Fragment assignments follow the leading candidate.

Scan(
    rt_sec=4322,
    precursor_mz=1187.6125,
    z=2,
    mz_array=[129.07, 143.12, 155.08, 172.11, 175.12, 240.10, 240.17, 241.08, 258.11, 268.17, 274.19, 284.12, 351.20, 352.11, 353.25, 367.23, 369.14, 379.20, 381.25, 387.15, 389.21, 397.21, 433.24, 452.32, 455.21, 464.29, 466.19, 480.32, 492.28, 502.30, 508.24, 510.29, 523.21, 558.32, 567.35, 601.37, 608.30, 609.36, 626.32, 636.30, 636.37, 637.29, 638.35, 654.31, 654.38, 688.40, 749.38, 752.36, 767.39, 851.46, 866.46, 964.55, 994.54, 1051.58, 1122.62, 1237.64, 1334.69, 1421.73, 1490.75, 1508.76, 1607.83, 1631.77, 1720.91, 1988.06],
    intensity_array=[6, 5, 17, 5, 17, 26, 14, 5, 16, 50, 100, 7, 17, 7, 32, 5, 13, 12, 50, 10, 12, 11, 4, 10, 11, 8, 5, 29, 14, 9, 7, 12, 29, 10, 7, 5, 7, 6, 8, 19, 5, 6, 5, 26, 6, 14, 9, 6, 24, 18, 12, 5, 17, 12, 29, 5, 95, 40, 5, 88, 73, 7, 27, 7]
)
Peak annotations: y1 (175.12), y2 (274.19), y3 (389.21), y4 (502.30), y5 (601.37), y6 (688.40), y7 (851.46), y8 (964.55), y9 (1051.58), y10 (1122.62), y11 (1237.64), y12 (1334.69), y13 (1421.73), y14 (1508.76), y15 (1607.83), y16 (1720.91), y19 (1988.06), y19^2+ (994.54), b2 (258.11), b3 (387.15), b6 (654.31), b7 (767.39), b8 (866.46), y14-18 (1490.75), b2-18 (240.10), b2-17 (241.08), b3-18 (369.14), b4-18 (466.19), b5-18 (523.21), b6-18 (636.30), b7-18 (749.38), a6 (626.32), internal-PG (155.08), internal-PGL (268.17), internal-EPG (284.12), internal-PGLI (381.25), internal-EPGL (397.21), internal-PGLIV (480.32), internal-PGLIVS (567.35)
Ranking:
#1 EQEPGLIVSSPDASIYSVIDVR (prob. 0.99)
Modified residues: none; Chemical formula: C104H168N26O37; Precursor error: +1.7 ppm; Intensity explained: 81%; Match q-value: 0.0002; Precursor neutral mass: 2373.210 Da; Residues the ladder does not order: E1-Q2, P4-L6

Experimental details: Protein digestion was performed with trypsin. Spectra from Orbitrap Exploris 480, fragmentation method HCD.